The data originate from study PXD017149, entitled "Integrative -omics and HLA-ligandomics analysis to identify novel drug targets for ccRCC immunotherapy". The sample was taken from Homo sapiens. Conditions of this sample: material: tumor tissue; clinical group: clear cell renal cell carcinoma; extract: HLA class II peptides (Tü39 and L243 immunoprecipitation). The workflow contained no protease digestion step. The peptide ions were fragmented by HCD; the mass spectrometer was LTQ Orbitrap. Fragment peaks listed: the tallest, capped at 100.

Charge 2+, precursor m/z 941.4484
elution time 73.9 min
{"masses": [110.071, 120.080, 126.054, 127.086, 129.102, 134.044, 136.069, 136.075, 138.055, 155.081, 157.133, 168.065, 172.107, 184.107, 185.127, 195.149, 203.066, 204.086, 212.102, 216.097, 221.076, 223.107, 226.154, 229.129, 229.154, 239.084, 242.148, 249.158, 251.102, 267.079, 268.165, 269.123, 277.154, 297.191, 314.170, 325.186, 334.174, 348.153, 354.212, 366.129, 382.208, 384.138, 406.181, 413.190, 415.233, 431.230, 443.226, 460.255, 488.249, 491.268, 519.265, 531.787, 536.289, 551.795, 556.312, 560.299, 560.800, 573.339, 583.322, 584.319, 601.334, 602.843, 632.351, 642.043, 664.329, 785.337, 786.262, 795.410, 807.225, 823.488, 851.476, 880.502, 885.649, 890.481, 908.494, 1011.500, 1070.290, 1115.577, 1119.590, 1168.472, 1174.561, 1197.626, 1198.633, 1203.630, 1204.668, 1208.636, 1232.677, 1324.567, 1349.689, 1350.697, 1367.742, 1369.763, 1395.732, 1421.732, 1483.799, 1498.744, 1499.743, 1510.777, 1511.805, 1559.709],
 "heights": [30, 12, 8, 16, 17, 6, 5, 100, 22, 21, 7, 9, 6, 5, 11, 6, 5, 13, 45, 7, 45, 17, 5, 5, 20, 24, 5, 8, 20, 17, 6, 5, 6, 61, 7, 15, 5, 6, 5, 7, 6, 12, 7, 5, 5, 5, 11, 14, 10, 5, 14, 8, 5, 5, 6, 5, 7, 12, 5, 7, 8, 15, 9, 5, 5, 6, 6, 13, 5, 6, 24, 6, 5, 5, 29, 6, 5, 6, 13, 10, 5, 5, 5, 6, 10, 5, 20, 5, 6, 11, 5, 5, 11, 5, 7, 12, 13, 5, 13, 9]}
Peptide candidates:
- GPGLYLIHGPNLYCYSD | 0.99
Elemental formula: C87H124N20O25S
Matched intensity: 62%
Cleavages seen: 14 of 16
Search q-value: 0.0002
Organism: Homo sapiens
Observed mass: 1880.882 Da
Stretches of unproven order: G1-P2, P10-N11
Explained peaks: 134.044 -> y1; 221.076 -> y2; 384.138 -> y3; 1168.472 -> y10; 155.081 -> b2; 212.102 -> b3; 325.186 -> b4; 488.249 -> b5; 601.334 -> b6; 851.476 -> b8; 908.494 -> b9; 1119.590 -> b11; 560.299 -> b11 2+; 1232.677 -> b12; 1395.732 -> b13; 1498.744 -> b14; 203.066 -> y2-H2O; 366.129 -> y3-H2O; 583.322 -> b6-H2O; 890.481 -> b9-H2O; 127.086 -> a2; 184.107 -> a3; 297.191 -> a4; 460.255 -> a5; 573.339 -> a6; 880.502 -> a9; 1367.742 -> a13; 223.107 -> internal YS-CO; 239.084 -> internal YC-CO; 249.158 -> internal LY-CO; 251.102 -> internal YS; 267.079 -> internal YC; 268.165 -> internal PGL; 269.123 -> internal GPN; 277.154 -> internal LY; 334.174 -> internal GLY; 382.208 -> internal GPNL; 406.181 -> internal HGPN; 431.230 -> internal PGLY; 110.071 -> Imm-H; 136.075 -> Imm-Y; 560.800 -> b11 2+ 13C; 1499.743 -> b14 13C